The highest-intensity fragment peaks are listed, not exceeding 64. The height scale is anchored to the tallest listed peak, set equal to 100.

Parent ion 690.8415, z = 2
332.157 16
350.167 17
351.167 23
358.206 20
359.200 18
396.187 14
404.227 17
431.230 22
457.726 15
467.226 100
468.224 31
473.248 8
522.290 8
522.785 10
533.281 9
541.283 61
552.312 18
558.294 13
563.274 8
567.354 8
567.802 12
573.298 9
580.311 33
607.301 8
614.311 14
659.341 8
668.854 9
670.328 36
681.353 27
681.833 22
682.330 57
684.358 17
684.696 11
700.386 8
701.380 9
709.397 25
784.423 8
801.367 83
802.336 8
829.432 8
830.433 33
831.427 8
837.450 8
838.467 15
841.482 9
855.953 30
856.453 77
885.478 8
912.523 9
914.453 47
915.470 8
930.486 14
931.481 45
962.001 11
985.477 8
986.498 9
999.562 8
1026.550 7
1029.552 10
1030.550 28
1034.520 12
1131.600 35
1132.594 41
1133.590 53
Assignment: [Gln->pyro-Glu]-QIGNAIMEHTGAR (0.99)
Modifications: cyclisation to pyroglutamate on the N-terminus
Chemical formula: C57H93N19O19S
Error: +5.0 ppm
Bond coverage: 6 of 12
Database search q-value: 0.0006
From protein: GTP cyclohydrolase 1 (folE, A0ABY6HWY0)
Residues: 118-130
Order taken from the database: Q1-N4, T10-R13
Fragment matches:
- 396.187: b4
- 404.227: y4
- 457.726: y8²⁺
- 467.226: b5
- 541.283: y5
- 552.312: a6
- 563.274: b6-NH3
- 580.311: b6
- 670.328: y6
- 681.833: precursor-H2O²⁺
- 682.330: precursor-NH3²⁺
- 801.367: y7
- 914.453: y8
- 985.477: y9

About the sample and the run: Sample organism: Candidatus Lokiarchaeum ossiferum. Experimental condition: material: formaldehyde-crosslinked cell lysate; treatment: anti-Lokiactin antibody pull-down; extract: immunoprecipitation, on-bead digest. The proteins had been digested by trypsin. Acquisition instrument: timsTOF HT.